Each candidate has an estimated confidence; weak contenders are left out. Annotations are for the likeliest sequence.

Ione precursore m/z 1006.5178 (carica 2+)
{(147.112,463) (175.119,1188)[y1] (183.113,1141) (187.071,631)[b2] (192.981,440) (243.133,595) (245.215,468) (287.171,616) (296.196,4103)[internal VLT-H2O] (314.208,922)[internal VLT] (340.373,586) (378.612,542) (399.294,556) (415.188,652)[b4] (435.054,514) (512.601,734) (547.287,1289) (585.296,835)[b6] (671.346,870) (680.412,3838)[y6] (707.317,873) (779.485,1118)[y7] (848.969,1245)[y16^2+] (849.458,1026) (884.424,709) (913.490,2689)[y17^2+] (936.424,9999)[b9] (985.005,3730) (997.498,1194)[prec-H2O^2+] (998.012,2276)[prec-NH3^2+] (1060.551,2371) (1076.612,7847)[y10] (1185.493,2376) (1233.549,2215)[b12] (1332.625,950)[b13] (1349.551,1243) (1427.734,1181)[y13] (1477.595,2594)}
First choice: GEEVAVLTDAPEVPPPITR with a sodium ion in place of a proton (+21.982 Da); the site is not settled
Confidence: 40%

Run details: The sample: organism: Bdellovibrio bacteriovorus; material: cells; extract: whole cell extract; method: Q Exactive, HCD, 120 min gradient. The digesting enzyme was trypsin. Fragmentation was carried out by HCD.